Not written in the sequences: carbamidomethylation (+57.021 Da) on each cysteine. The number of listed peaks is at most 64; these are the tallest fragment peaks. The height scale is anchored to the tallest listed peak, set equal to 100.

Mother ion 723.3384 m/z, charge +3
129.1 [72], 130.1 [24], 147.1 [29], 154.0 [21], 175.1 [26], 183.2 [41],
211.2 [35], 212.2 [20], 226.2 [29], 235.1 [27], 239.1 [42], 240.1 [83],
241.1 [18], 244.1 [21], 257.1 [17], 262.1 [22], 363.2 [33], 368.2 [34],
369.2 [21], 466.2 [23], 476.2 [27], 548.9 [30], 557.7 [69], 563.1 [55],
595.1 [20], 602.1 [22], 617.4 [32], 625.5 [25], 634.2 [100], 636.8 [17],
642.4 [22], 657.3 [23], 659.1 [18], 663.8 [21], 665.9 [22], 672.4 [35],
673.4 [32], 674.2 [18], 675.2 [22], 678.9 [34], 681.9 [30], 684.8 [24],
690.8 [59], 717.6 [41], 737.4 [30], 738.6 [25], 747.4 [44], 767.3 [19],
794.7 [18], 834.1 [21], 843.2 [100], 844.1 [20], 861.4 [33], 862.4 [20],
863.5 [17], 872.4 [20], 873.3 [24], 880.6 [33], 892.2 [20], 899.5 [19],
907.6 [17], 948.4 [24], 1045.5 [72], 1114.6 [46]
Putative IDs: {"QQEPLIQNRTGNQS[+79.9663]MTDK": 0.85, "QQEPLIQNRTGNQSMT[+79.9663]DK": 0.10}
PTMs: phosphorylation on S14
Molecular formula: C84H143N28O35PS
Monoisotopic mass: 2166.9729 Da
Precursor error: +9.4 ppm
Share of listed intensity explained: 30%
From protein: Epsin-1 (ENT1, Q12518)
Residues: 337-354
Precursor neutral mass: 2166.993 Da
Peaks accounted for for the leading candidate:
129.1 [72] = y_1-H2O or b_2^2, 130.1 [24] = ?, 147.1 [29] = y_1, 154.0 [21] = ?, 175.1 [26] = ?, 183.2 [41] = ?,
211.2 [35] = ?, 212.2 [20] = ?, 226.2 [29] = ?, 235.1 [27] = ?, 239.1 [42] = b_2-H2O, 240.1 [83] = ?,
241.1 [18] = ?, 244.1 [21] = y_2-H2O, 257.1 [17] = b_2, 262.1 [22] = y_2, 363.2 [33] = y_3, 368.2 [34] = b_3-H2O,
369.2 [21] = ?, 466.2 [23] = b_4-NH3, 476.2 [27] = y_4-H2O or b_8^2, 548.9 [30] = ?, 557.7 [69] = ?, 563.1 [55] = ?,
595.1 [20] = y_15^3, 602.1 [22] = ?, 617.4 [32] = y_11-H3PO4^2, 625.5 [25] = ?, 634.2 [100] = ?, 636.8 [17] = ?,
642.4 [22] = ?, 657.3 [23] = ?, 659.1 [18] = ?, 663.8 [21] = ?, 665.9 [22] = ?, 672.4 [35] = ?,
673.4 [32] = ?, 674.2 [18] = ?, 675.2 [22] = ?, 678.9 [34] = ?, 681.9 [30] = ?, 684.8 [24] = ?,
690.8 [59] = p-H3PO4^3, 717.6 [41] = p-H2O^3, 737.4 [30] = ?, 738.6 [25] = ?, 747.4 [44] = ?, 767.3 [19] = ?,
794.7 [18] = y_14-H3PO4^2, 834.1 [21] = ?, 843.2 [100] = y_14^2 or y_15-H3PO4^2, 844.1 [20] = ?, 861.4 [33] = ?, 862.4 [20] = ?,
863.5 [17] = ?, 872.4 [20] = ?, 873.3 [24] = ?, 880.6 [33] = ?, 892.2 [20] = y_15^2, 899.5 [19] = ?,
907.6 [17] = y_16-H3PO4^2, 948.4 [24] = ?, 1045.5 [72] = ?, 1114.6 [46] = ?

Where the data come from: Taxonomy: Saccharomyces cerevisiae. Protein cleavage by trypsin. Mass spectrometer: Orbitrap Fusion Lumos. MS2 resolution: low (0.5 m/z tolerance).